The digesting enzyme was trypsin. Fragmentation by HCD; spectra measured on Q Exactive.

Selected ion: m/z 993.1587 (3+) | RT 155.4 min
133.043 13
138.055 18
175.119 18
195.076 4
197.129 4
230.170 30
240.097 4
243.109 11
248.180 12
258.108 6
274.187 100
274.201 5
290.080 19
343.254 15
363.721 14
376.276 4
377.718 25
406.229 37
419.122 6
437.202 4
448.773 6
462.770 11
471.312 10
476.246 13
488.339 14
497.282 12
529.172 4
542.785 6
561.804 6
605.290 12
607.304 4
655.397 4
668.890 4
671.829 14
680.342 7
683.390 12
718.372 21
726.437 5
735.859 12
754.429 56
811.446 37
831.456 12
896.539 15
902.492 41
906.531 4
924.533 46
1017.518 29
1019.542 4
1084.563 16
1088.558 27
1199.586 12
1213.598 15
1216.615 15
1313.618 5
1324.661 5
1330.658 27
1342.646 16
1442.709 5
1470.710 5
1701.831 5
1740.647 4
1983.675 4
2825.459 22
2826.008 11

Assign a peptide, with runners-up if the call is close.
[TMT6plex]-LQM[Oxidation]EAGLC[Carbamidomethyl]EEQLNQADALLQ[Deamidated]SDVR, 90%

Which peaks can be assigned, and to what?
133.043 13 immonium C(cam)
138.055 18 n/a
175.119 18 y1
195.076 4 n/a
197.129 4 n/a
230.170 30 tag ion
240.097 4 int. EAG-H2O
243.109 11 n/a
248.180 12 n/a
258.108 6 int. EAG
274.187 100 y2
274.201 5 n/a
290.080 19 n/a
343.254 15 b1
363.721 14 n/a
376.276 4 n/a
377.718 25 n/a
406.229 37 n/a
419.122 6 int. C[Carbamidomethyl]EE
437.202 4 n/a
448.773 6 n/a
462.770 11 n/a
471.312 10 b2
476.246 13 y4
488.339 14 n/a
497.282 12 n/a
529.172 4 n/a
542.785 6 n/a
561.804 6 n/a
605.290 12 y5
607.304 4 n/a
655.397 4 n/a
668.890 4 n/a
671.829 14 n/a
680.342 7 n/a
683.390 12 b4-CH4SO
718.372 21 y6
726.437 5 n/a
735.859 12 n/a
754.429 56 b5-CH4SO
811.446 37 b6-CH4SO
831.456 12 y7
896.539 15 n/a
902.492 41 y8
906.531 4 n/a
924.533 46 b7-CH4SO
1017.518 29 y9
1019.542 4 n/a
1084.563 16 b8-CH4SO
1088.558 27 y10
1199.586 12 y11-NH3
1213.598 15 b9-CH4SO
1216.615 15 y11
1313.618 5 n/a
1324.661 5 n/a
1330.658 27 y12
1342.646 16 b10-CH4SO
1442.709 5 n/a
1470.710 5 b11-CH4SO
1701.831 5 n/a
1740.647 4 n/a
1983.675 4 n/a
2825.459 22 n/a
2826.008 11 n/a

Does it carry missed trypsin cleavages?
Count: 0.

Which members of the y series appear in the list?
y1, y2, y4, y5, y6, y7, y8, y9, y10, y11 and y12.

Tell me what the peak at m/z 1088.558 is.
m/z 1088.558 is labelled y10, which refers to the last 10 residues (ADALLQSDVR), charge 1+.